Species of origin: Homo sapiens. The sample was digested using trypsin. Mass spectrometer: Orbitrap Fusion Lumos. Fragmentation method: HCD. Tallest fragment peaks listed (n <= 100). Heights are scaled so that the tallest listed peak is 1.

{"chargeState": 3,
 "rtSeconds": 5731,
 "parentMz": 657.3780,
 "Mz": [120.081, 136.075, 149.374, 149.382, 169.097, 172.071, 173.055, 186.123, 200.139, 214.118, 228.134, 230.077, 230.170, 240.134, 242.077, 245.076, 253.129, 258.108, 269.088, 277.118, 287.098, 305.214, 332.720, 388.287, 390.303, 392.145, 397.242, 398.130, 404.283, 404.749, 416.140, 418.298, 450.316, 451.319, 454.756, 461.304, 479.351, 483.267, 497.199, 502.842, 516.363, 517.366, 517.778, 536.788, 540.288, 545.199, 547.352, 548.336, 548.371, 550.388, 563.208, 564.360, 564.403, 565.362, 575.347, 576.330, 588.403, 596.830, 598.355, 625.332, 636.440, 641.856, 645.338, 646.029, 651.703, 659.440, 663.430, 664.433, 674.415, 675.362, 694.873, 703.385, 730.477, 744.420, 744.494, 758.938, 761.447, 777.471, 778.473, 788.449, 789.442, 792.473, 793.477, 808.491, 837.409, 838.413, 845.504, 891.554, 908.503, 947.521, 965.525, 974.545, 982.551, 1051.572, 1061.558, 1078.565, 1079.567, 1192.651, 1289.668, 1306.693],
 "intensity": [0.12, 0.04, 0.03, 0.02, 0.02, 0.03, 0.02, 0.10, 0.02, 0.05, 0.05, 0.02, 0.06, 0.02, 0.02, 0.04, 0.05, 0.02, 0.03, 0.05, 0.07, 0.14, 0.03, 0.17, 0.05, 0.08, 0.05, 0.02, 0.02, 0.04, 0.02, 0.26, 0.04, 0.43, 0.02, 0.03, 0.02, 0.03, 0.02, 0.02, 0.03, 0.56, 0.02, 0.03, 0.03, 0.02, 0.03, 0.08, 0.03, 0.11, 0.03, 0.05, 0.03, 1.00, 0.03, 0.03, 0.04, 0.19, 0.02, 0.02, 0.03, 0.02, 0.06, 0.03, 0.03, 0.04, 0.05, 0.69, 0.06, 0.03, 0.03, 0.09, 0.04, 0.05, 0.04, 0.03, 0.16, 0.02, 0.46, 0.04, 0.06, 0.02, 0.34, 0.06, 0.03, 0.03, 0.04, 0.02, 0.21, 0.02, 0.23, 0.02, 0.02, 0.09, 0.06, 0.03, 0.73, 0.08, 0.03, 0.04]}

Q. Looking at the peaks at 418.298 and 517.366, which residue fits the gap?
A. Taking the difference yields 99.068, in agreement with valine (V), residue mass 99.068.

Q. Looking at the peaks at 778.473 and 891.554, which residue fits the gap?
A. Between the peaks lies a gap of 113.081, matching leucine or isoleucine (L/I), for which the residue mass is 113.084.

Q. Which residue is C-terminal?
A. Lysine [K].

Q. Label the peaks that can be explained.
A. 120.081 (imm F), 172.071 (int GN), 173.055 (int DG), 186.123 (int NV-CO), 200.139 (int NI-CO), 214.118 (int NV), 228.134 (int NI), 245.076 (int ED), 277.118 (int FE), 287.098 (int DGN), 305.214 (intact tag), 332.720 (y3++), 390.303 (a1), 392.145 (int FED), 416.140 (int EDGN), 418.298 (b1), 451.319 (y1), 517.366 (b2), 547.352 (y2-H2O), 548.336 (y2-NH3), 565.362 (y2), 636.440 (a3), 645.338 (y9-NH3++), 651.703 (precursor-NH3+++), 664.433 (b3), 761.447 (y4-NH3), 778.473 (y4), 793.477 (b4), 891.554 (y5), 908.503 (b5), 947.521 (b6-H2O), 965.525 (b6), 1051.572 (a7), 1061.558 (b7-H2O), 1079.567 (b7), 1192.651 (b8), 1289.668 (b9-NH3), 1306.693 (b9)

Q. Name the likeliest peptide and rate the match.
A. (tmtpro)-IVFEDGNINVNK(tmtpro), confident

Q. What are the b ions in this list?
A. b1, b2, b3, b4, b5, b6, b7, b8 and b9.

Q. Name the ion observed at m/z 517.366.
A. m/z 517.366 corresponds to b2, i.e. the first 2 residues (IV), charge 1+.